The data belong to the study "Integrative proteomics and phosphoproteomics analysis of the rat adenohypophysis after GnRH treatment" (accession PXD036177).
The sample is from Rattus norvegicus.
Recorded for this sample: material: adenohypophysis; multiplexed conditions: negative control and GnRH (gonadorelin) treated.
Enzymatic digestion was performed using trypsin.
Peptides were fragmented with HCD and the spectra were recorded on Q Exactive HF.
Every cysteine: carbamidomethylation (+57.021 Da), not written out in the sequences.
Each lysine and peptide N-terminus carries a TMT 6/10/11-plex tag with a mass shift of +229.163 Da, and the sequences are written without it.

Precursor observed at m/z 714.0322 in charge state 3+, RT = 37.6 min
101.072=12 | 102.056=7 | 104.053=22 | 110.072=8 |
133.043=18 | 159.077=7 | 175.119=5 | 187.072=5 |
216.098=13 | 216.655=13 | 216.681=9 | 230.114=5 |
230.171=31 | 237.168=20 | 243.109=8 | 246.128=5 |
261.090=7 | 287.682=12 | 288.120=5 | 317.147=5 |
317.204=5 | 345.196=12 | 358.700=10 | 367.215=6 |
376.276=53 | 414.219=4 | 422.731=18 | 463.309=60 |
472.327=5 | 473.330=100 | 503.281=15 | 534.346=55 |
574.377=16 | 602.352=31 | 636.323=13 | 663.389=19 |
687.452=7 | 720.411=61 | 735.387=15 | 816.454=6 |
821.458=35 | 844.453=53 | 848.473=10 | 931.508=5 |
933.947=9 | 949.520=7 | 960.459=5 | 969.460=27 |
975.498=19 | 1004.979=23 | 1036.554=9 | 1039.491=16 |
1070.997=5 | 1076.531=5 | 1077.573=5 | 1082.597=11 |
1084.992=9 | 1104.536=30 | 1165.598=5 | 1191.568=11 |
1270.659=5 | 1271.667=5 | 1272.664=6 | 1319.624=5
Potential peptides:
#1 SWVNQMESQTGEASK	0.99
Calculated mass: 2139.0672 Da; Precursor neutral mass: 2139.075 Da; Stretches of unproven order: N4-Q5
Ions assigned:
101.072=12 (imm Q) | 102.056=7 (imm E) | 104.053=22 (imm M) | 110.072=8 (unknown) |
133.043=18 (unknown) | 159.077=7 (int TG) | 175.119=5 (unknown) | 187.072=5 (int GE) |
216.098=13 (int SQ) | 216.655=13 (unknown) | 216.681=9 (unknown) | 230.114=5 (int QT) |
230.171=31 (intact tag) | 237.168=20 (unknown) | 243.109=8 (int NQ) | 246.128=5 (unknown) |
261.090=7 (int ME) | 287.682=12 (unknown) | 288.120=5 (int TGE) | 317.147=5 (int SQT) |
317.204=5 (b(1)) | 345.196=12 (unknown) | 358.700=10 (unknown) | 367.215=6 (unknown) |
376.276=53 (y(1)) | 414.219=4 (unknown) | 422.731=18 (unknown) | 463.309=60 (y(2)) |
472.327=5 (unknown) | 473.330=100 (unknown) | 503.281=15 (b(2)) | 534.346=55 (y(3)) |
574.377=16 (unknown) | 602.352=31 (b(3)) | 636.323=13 (unknown) | 663.389=19 (y(4)) |
687.452=7 (unknown) | 720.411=61 (y(5)) | 735.387=15 (unknown) | 816.454=6 (a(5)) |
821.458=35 (y(6)) | 844.453=53 (b(5)) | 848.473=10 (unknown) | 931.508=5 (y(7)-H2O) |
933.947=9 (unknown) | 949.520=7 (y(7)) | 960.459=5 (unknown) | 969.460=27 (unknown) |
975.498=19 (b(6)) | 1004.979=23 (unknown) | 1036.554=9 (y(8)) | 1039.491=16 (unknown) |
1070.997=5 (unknown) | 1076.531=5 (unknown) | 1077.573=5 (unknown) | 1082.597=11 (unknown) |
1084.992=9 (unknown) | 1104.536=30 (b(7)) | 1165.598=5 (y(9)) | 1191.568=11 (b(8)) |
1270.659=5 (unknown) | 1271.667=5 (unknown) | 1272.664=6 (unknown) | 1319.624=5 (b(9))